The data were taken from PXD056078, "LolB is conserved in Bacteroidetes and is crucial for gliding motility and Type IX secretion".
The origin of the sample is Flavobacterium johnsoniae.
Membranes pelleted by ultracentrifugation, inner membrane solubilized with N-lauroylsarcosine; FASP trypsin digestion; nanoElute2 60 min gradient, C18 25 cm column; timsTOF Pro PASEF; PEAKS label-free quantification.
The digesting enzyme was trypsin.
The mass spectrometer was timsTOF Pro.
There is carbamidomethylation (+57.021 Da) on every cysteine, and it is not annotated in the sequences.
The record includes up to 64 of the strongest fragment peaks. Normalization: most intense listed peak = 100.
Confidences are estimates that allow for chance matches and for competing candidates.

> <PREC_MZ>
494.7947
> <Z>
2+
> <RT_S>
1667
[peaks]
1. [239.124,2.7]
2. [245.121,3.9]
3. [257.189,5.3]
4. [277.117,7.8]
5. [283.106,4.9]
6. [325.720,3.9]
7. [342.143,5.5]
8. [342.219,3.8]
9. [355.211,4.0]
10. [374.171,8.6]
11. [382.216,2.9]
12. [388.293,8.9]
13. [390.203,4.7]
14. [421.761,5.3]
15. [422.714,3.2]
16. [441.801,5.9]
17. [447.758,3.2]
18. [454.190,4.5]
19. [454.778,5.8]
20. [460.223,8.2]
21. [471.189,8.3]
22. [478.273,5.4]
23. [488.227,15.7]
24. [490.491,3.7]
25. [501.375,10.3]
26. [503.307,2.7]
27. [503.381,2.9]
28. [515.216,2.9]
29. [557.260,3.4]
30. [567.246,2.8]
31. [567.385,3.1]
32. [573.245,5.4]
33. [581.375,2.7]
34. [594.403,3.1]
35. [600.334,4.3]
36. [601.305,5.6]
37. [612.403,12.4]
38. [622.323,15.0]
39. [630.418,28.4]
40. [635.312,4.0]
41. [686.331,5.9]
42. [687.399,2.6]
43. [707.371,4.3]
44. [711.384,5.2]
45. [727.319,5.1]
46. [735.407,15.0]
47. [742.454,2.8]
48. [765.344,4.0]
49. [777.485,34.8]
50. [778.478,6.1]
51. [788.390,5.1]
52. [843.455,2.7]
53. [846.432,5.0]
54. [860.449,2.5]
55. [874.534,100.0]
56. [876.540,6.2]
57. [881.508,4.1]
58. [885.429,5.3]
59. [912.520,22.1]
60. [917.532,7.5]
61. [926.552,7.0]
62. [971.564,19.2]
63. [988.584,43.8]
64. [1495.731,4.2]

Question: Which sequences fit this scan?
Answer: NPFEIIKK
Match confidence: 99%

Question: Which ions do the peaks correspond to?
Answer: 874.534 -> y7; 988.584 -> p; 777.485 -> y6; 630.418 -> y5; 612.403 -> y5-H2O; 501.375 -> y4; 388.293 -> y3; 374.171 -> int(PFE); 471.189 -> b4-NH3; 601.305 -> b5; 342.143 -> b3-NH3; 390.203 -> int(FEI); 600.334 -> int(PFEII)

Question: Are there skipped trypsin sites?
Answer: n = 1; after K7.

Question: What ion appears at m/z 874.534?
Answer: For m/z 874.534, the assignment is y7: the last 7 residues (PFEIIKK), charge 1+.

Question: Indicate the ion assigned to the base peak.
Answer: The signal at m/z 874.534 is annotated y7: the last 7 residues (PFEIIKK), charge 1+.